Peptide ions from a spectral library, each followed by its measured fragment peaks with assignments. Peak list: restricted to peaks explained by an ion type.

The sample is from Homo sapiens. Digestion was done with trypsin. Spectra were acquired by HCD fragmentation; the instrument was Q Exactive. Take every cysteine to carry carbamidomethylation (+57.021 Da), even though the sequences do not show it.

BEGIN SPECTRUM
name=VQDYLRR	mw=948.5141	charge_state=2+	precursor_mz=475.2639
m/z | relative abundance | Annotation
:--- | :--- | :---
112.086 | 150 | imm(R-NH3)
136.075 | 104 | imm(Y)
158.092 | 89 | y1-NH3
175.119 | 772 | y1
211.107 | 169 | b2-NH3
228.134 | 181 | b2
304.187 | 999 | y4 2+
314.192 | 73 | y2-NH3
343.160 | 119 | b3
361.700 | 120 | y5 2+
416.724 | 90 | y6-H2O 2+
417.215 | 172 | y6-NH3 2+
425.729 | 407 | y6 2+
427.277 | 106 | y3-NH3
466.751 | 100 | precursor-NH3 2+
548.280 | 63 | int. DYLR
590.339 | 165 | y4-NH3
607.365 | 117 | y4
705.366 | 531 | y5-NH3
722.393 | 243 | y5
747.413 | 59 | a6
775.406 | 148 | b6
833.424 | 294 | y6-NH3
END SPECTRUM
How sure: 95%

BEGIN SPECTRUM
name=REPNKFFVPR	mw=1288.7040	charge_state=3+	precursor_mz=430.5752
m/z | relative abundance | Annotation
:--- | :--- | :---
112.087 | 66 | imm(R-NH3)
120.081 | 481 | imm(F)
157.108 | 44 | y1-H2O
158.092 | 40 | y1-NH3
175.119 | 174 | y1
209.092 | 38 | int. EP-H2O
212.102 | 35 | int. PN
227.102 | 37 | int. EP
255.145 | 284 | y2-NH3
258.156 | 55 | a2
267.149 | 87 | int. FF-CO
268.140 | 22 | b2-H2O
269.124 | 68 | b2-NH3
272.171 | 260 | y2
286.151 | 381 | b2
295.144 | 64 | int. FF
304.168 | 34 | b5-H2O 2+
304.660 | 109 | b5-NH3 2+
371.240 | 228 | y3
377.703 | 155 | b6-H2O 2+
378.195 | 194 | b6-NH3 2+
383.203 | 39 | b3
386.708 | 121 | b6 2+
424.899 | 47 | precursor-NH3 3+
469.251 | 124 | a4
480.218 | 28 | b4-NH3
497.246 | 273 | b4
518.308 | 999 | y4
608.314 | 74 | b5-NH3
625.340 | 305 | b5
665.375 | 541 | y5
793.471 | 33 | y6
END SPECTRUM
How sure: 99%

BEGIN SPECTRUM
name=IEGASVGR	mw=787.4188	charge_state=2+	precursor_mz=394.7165
m/z | relative abundance | Annotation
:--- | :--- | :---
102.055 | 34 | imm(E)
112.087 | 11 | imm(R-NH3)
158.092 | 20 | y1-NH3
175.119 | 68 | y1
198.087 | 12 | int. GAS-H2O
215.114 | 38 | y2-NH3
215.139 | 341 | a2
216.097 | 23 | int. GAS
232.140 | 55 | y2
243.133 | 115 | b2
300.154 | 32 | b3
314.182 | 20 | y3-NH3
315.165 | 11 | int. GASV
331.208 | 34 | y3
401.213 | 12 | y4-NH3
418.240 | 97 | y4
489.277 | 43 | y5
528.288 | 23 | y6-H2O
529.270 | 29 | y6-NH3
546.297 | 999 | y6
657.329 | 92 | y7-H2O
675.339 | 561 | y7
END SPECTRUM
How sure: 99%

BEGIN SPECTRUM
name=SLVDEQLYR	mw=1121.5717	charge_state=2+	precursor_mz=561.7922
m/z | relative abundance | Annotation
:--- | :--- | :---
101.071 | 43 | imm(Q)
102.055 | 50 | imm(E)
136.075 | 127 | imm(Y)
158.092 | 24 | y1-NH3
173.128 | 999 | a2
175.119 | 190 | y1
187.107 | 34 | int. VD-CO
201.123 | 452 | b2
215.102 | 48 | int. VD
300.192 | 26 | b3
321.155 | 33 | y2-NH3
338.181 | 93 | y2
373.134 | 46 | int. DEQ
451.265 | 69 | y3
579.323 | 144 | y4
690.356 | 34 | y5-H2O
708.365 | 390 | y5
805.383 | 23 | y6-H2O
806.366 | 26 | y6-NH3
823.391 | 796 | y6
922.460 | 804 | y7
END SPECTRUM
How sure: 99%

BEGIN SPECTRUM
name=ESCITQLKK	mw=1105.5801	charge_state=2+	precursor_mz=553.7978
m/z | relative abundance | Annotation
:--- | :--- | :---
101.071 | 45 | imm(Q)
102.055 | 109 | a1
129.102 | 683 | y1-H2O
130.086 | 266 | y1-NH3
133.043 | 364 | imm(C(cam))
147.113 | 395 | y1
187.144 | 104 | int. IT-CO
189.087 | 160 | a2
199.071 | 125 | b2-H2O
215.139 | 45 | int. IT
217.082 | 55 | b2
230.113 | 156 | int. TQ
242.186 | 138 | int. LK
246.127 | 168 | int. CI-CO
248.070 | 63 | int. SC
257.197 | 68 | y2-H2O
274.122 | 57 | int. CI
275.208 | 246 | y2
343.197 | 168 | int. ITQ
359.101 | 523 | b3-H2O
377.112 | 108 | b3
388.292 | 161 | y3
437.247 | 47 | y7-NH3 2+
445.759 | 189 | y7 2+
472.185 | 81 | b4-H2O
489.274 | 146 | y8 2+
498.338 | 50 | y4-H2O
499.323 | 89 | y4-NH3
516.350 | 146 | y4
544.792 | 377 | precursor-H2O 2+
573.233 | 134 | b5-H2O
599.388 | 50 | y5-H2O
600.375 | 59 | y5-NH3
617.397 | 999 | y5
730.480 | 463 | y6
890.512 | 280 | y7
977.546 | 75 | y8
END SPECTRUM
How sure: 99%